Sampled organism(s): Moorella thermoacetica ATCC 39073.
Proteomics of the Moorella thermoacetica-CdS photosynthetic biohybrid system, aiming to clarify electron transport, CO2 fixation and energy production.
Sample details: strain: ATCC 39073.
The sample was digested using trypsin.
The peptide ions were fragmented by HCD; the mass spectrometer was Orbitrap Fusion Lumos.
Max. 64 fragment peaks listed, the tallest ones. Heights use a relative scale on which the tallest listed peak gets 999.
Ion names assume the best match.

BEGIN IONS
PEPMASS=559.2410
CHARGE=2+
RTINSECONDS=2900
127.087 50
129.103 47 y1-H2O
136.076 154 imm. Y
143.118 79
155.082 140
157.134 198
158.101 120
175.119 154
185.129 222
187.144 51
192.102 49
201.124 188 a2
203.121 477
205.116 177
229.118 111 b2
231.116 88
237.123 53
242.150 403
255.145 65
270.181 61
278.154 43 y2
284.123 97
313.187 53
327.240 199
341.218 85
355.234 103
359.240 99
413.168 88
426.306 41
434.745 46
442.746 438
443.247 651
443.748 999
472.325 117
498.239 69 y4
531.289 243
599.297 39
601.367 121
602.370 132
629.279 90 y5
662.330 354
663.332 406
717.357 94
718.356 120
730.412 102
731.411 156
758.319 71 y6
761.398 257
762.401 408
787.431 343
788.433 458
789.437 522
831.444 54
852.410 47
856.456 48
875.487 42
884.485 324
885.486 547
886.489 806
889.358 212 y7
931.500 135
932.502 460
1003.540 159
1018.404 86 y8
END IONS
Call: VEMEMGYMK [0.90]
Modified residues: none
Calculated mass: 1116.4654 Da
Error: +1.9 ppm
Matched intensity: 8%
Bond coverage: 6 of 8
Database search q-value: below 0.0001
Neutral mass: 1116.467 Da
Likely also present: MVPGEEIAIR, charge 2, m/z 557.80; its peaks: y1 175.119, b2 231.116, y3 359.240, y4 472.325, y5 601.367, y6 730.412, y7 787.431, y8 884.485